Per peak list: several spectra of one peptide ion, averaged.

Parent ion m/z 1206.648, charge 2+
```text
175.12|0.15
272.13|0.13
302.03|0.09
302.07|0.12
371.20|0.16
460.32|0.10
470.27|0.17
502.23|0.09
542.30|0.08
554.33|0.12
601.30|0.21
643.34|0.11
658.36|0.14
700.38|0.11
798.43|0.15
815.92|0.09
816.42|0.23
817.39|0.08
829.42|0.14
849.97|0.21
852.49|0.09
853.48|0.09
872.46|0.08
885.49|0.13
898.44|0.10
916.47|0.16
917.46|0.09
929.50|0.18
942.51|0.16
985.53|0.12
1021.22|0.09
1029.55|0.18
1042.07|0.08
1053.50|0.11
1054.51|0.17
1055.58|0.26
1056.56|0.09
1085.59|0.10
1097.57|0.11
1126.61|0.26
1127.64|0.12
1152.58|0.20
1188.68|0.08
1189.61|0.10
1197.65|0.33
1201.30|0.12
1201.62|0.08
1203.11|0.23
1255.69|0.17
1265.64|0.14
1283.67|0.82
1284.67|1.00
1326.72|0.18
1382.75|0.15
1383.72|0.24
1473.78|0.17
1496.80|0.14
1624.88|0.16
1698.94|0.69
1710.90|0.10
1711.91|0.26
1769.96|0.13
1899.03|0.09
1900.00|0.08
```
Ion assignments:
175.12 y1
829.42 y7
942.51 y8
1055.58 y9
1126.61 y10
1255.69 y11
1326.72 y12
1473.78 y13
1698.94 y15
849.97 y15^2
1769.96 y16
885.49 y16^2
1899.03 y17
985.53 y18^2
1042.07 y19^2
1085.59 y20^2
643.34 b6
1197.65 precursor-H2O^2
272.13 internal-AEA
Possible sequences:
* EISLAEAPKFAEAIINNQIQGR: 0.99
Modified residues: none | Formula: C106H174N30O34 | Calculated monoisotopic mass: 2411.2809 Da | Explained intensity: 32% | Order not fixed by the main ion series: E1-I2, P8-K9, N16-G21

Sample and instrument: Species of origin: Escherichia coli. Fragmentation was carried out by HCD.